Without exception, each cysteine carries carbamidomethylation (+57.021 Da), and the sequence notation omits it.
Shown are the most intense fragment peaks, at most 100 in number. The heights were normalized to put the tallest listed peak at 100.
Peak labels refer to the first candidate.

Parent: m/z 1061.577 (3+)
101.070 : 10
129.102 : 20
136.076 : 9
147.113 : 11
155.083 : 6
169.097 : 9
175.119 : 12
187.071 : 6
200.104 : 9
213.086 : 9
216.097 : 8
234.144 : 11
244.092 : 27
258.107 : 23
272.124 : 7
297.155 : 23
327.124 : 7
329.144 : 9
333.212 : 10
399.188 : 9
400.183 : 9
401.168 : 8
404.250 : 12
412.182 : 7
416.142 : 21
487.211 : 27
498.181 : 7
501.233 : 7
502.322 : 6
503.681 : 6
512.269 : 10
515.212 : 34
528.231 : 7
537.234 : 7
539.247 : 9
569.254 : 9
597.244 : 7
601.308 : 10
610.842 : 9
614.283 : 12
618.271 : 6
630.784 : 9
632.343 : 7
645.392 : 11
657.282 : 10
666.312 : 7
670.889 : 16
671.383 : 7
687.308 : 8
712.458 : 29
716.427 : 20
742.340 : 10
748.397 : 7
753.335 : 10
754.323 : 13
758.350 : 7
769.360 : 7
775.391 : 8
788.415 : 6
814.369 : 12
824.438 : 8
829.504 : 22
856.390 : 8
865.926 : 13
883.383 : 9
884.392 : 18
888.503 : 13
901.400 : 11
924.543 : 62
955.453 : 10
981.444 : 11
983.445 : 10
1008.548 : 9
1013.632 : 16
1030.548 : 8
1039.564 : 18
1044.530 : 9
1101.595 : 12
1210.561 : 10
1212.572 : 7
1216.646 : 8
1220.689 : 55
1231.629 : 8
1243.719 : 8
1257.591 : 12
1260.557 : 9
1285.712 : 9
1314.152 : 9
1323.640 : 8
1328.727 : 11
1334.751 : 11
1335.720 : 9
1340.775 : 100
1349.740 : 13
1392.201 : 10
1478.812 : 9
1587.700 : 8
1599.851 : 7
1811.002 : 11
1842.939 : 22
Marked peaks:
147.113: y1 +K
234.144: y2 +S
333.212: y3 +V
404.250: y4 +A
645.392: y6 +QI
716.427: y7 +A
829.504: y8 +L
1013.632: y10 +AL
1243.719: y12 +TE
1340.775: y13 +P
670.889: y13(2+)
1334.751: y27(2+)
244.092: b2 +NE
416.142: b4 +DG
515.212: b5 +V
614.283: b6 +V
742.340: b7 +Q
955.453: b10 +AAA
1842.939: b19
129.102: y1-18
498.181: b5-17
597.244: b6-17
216.097: a2
487.211: a5
272.124: int DGV
399.188: int PTEA
401.168: int EDGV
512.269: int PTEAL
101.070: imm Q
Best hit: NEDGVVQAAAPAHIIEGGIPTEALLAQIAVSK (prob. 99%)
Monoisotopic mass: 3181.6983 Da | Intensity explained: 39% | Cleavages seen: 16 of 31 | Measured neutral mass: 3181.709 Da | Residues whose order the peaks leave open: N1-E2, D3-G4, P11-I19, T21-E22, A23-L24, Q27-I28

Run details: Digestion was done with trypsin. Peptides were fragmented with HCD and the spectra were recorded on Orbitrap Exploris 480.